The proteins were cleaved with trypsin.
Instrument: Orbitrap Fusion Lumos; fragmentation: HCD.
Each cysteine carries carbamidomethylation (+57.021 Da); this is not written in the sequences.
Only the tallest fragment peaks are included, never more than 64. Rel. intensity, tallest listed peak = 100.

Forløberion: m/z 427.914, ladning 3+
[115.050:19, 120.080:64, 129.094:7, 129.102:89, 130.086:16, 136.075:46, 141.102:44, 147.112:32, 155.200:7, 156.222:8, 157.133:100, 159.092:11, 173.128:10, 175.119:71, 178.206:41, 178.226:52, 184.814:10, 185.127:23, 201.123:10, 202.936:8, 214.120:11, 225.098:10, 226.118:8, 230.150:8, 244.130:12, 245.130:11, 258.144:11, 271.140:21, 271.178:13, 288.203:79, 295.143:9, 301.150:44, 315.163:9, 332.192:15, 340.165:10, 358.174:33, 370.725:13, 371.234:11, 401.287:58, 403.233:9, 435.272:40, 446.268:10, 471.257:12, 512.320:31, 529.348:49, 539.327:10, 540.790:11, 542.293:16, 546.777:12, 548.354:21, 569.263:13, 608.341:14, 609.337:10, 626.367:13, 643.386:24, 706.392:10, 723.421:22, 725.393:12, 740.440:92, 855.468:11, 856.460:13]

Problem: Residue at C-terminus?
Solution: R, arginine.

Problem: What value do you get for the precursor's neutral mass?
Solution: 1280.720 Da, i.e. (m/z − 1.00728) × 3.

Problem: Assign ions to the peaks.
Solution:
m/z 175.119: y1
m/z 288.203: y2
m/z 401.287: y3
m/z 529.348: y4
m/z 643.386: y5
m/z 740.440: y6
m/z 370.725: y6^2+
m/z 855.468: y7
m/z 185.127: b2
m/z 542.293: b4
m/z 271.178: y2-NH3
m/z 512.320: y4-NH3
m/z 626.367: y5-NH3
m/z 723.421: y6-NH3
m/z 540.790: y8-NH3^2+
m/z 157.133: a2
m/z 358.174: internal K[GG]D
m/z 471.257: internal LK[GG]D
m/z 569.263: internal K[GG]DPN

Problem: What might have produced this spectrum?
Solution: ALK[GG]DPNQLIR - firm

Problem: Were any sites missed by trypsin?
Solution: No missed sites.